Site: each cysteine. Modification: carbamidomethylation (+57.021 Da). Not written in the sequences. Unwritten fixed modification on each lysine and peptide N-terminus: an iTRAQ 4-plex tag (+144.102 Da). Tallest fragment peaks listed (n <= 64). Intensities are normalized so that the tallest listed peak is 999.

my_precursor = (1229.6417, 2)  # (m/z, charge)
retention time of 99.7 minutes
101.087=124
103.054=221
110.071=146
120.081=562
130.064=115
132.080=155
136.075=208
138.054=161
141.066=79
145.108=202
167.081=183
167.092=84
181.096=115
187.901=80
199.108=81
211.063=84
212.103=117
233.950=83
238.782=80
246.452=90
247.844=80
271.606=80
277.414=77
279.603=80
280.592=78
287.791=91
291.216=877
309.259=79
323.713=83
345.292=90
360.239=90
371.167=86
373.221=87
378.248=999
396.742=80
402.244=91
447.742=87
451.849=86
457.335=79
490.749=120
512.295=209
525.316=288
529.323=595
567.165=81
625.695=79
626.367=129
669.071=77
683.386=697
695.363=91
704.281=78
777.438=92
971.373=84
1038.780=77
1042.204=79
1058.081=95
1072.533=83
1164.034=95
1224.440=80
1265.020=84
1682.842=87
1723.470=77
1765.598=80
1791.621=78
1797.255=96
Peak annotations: y1 +K 291.216 | y2 +S 378.248 | y3 +F 525.316 | y4 +T 626.367 | y5 +G 683.386 | b3 +RLD 529.323 | b5 +FT 777.438 | y2-H2O 360.239 | b3-NH3 512.295 | F immonium 120.081 | intact tag 145.108
Putative IDs:
* RLDFTGNLIEDIEDGTFSK	fairly high, 90%
Mods: only the fixed ones
Formula: C103[13C]6H172N26[15N]2O36
Calculated monoisotopic mass: 2457.2631 Da
Precursor error: +2.3 ppm
Share of listed intensity explained: 48%
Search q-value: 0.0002
From protein: Mimecan (OGN, P20774)
Location: 147-165
Protein's organism: Homo sapiens
Measured neutral mass: 2457.269 Da
Order taken from the database: R1-D3, F4-T5, G6-D14

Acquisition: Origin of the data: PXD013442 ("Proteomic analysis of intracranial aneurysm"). Origin (species): Homo sapiens. Pooled tissue disrupted in liquid nitrogen, lysed in 0.5% SDS/100 mM TEAB, BCA assay; serum pooled and depleted with MARS-14 column; iTRAQ labelling; LC-MS/MS on LTQ Orbitrap. Experimental condition: material: brain vessel tissue; groups in itraq mix: control and three intracranial aneurysm subgroups (pooled). Proteins were cut into peptides with trypsin. For these measurements the instrument was LTQ Orbitrap and fragmentation was done by HCD.